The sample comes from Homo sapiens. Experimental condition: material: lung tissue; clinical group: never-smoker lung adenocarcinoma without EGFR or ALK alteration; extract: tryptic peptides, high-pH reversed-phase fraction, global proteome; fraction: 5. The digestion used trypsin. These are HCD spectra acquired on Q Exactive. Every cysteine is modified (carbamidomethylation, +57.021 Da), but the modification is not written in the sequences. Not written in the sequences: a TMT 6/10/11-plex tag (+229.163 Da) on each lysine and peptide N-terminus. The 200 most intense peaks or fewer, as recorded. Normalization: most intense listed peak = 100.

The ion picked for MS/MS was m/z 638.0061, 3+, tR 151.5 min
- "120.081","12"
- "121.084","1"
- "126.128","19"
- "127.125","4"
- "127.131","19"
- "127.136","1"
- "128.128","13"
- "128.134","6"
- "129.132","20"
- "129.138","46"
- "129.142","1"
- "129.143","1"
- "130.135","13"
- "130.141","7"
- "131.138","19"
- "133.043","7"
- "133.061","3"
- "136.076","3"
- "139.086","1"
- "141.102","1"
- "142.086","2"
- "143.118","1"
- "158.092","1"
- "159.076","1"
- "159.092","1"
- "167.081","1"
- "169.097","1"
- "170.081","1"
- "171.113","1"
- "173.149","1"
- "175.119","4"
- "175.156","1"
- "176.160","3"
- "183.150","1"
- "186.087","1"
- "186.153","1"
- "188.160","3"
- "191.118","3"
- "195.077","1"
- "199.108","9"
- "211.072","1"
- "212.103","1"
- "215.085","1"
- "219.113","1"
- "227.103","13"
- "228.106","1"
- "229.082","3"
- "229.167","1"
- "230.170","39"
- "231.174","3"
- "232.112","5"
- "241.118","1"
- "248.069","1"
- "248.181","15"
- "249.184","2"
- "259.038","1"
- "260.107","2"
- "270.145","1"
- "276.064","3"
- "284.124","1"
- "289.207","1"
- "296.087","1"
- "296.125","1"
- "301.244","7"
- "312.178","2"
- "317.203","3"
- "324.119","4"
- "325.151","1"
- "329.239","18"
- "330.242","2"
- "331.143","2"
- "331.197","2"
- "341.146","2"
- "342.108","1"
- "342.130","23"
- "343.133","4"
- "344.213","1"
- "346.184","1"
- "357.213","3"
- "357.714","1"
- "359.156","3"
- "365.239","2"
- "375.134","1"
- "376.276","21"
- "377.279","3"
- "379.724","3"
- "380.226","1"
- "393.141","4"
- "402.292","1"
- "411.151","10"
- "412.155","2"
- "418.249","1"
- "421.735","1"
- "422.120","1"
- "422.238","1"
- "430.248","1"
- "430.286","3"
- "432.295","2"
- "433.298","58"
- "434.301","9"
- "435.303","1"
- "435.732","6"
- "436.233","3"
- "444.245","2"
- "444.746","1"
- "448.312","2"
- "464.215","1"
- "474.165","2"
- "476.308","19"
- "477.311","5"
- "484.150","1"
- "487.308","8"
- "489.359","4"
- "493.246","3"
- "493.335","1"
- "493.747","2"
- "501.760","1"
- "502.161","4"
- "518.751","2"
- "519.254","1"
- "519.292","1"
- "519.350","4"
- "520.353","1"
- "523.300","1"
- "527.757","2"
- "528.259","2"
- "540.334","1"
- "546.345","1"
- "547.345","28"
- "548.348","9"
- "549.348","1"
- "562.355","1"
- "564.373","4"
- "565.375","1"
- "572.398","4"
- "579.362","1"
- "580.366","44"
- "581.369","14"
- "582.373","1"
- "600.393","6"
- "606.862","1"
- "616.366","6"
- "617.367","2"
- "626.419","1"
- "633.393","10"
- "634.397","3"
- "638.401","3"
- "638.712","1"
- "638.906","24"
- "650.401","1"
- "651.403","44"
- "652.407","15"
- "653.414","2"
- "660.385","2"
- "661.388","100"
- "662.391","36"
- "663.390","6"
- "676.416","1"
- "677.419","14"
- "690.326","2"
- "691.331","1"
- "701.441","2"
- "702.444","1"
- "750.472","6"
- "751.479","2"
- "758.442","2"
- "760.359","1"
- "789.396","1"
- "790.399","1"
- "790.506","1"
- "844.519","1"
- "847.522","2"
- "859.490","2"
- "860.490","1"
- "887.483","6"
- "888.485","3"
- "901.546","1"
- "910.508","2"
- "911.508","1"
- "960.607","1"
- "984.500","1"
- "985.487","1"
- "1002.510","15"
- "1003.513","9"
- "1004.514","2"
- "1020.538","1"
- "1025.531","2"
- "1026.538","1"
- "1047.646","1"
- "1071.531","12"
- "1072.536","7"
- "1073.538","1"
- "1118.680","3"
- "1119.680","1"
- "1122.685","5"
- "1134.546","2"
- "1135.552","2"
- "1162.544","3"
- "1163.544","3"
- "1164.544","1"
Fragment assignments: 376.276 y1 | 433.298 y2 | 580.366 y3 | 651.403 y4 | 750.472 y5 | 910.508 y6 | 1025.531 y7 | 329.239 b1 | 476.308 b2 | 547.345 b3 | 661.388 b4 | 758.442 b5 | 887.483 b6 | 1002.510 b7 | 1162.544 b8 | 562.355 y3-H2O | 633.393 y4-H2O | 984.500 b7-H2O | 985.487 b7-NH3 | 301.244 a1 | 448.312 a2 | 519.350 a3 | 859.490 a6 | 1134.546 a8 | 143.118 internal VA-CO | 158.092 internal AN-CO | 171.113 internal VA | 186.087 internal AN | 191.118 internal FA-CO | 199.108 internal PE-CO | 212.103 internal NP | 219.113 internal FA | 227.103 internal PE | 232.112 internal CV-CO | 248.069 internal DC-CO | 260.107 internal CV | 276.064 internal DC | 324.119 internal PED-H2O | 331.143 internal CVA | 341.146 internal NPE | 342.130 internal PED | 375.134 internal DCV | 502.161 internal PEDC | 120.081 imm(F) | 133.043 imm(C(cam)) | 230.170 tag ion | 126.128 tag reporter | 127.125 tag reporter | 127.131 tag reporter | 127.136 tag reporter | 128.128 tag reporter | 128.134 tag reporter | 129.132 tag reporter | 129.138 tag reporter | 129.142 tag reporter | 129.143 tag reporter | 130.135 tag reporter | 130.141 tag reporter | 131.138 tag reporter | 121.084 imm(F)+i | 228.106 internal PE+i | 231.174 tag ion+i | 330.242 b1+i | 343.133 internal PED+i | 377.279 y1+i | 434.301 y2+i | 435.303 y2+2i | 477.311 b2+i | 520.353 a3+i | 548.348 b3+i | 549.348 b3+2i | 581.369 y3+i | 582.373 y3+2i | 634.397 y4-H2O+i | 652.407 y4+i | 653.414 y4+2i | 662.391 b4+i | 663.390 b4+2i | 751.479 y5+i | 860.490 a6+i | 888.485 b6+i | 911.508 y6+i | 1003.513 b7+i | 1004.514 b7+2i | 1026.538 y7+i | 1135.552 a8+i | 1163.544 b8+i | 1164.544 b8+2i
Candidate peptides:
#1 VFANPEDCVAFGK (0.99)
Modifications: only the fixed ones
Bond coverage: 12 of 12
Protein: Microsomal glutathione S-transferase 1 (MGST1, P10620)
Location: 43-55
Measured neutral mass: 1910.996 Da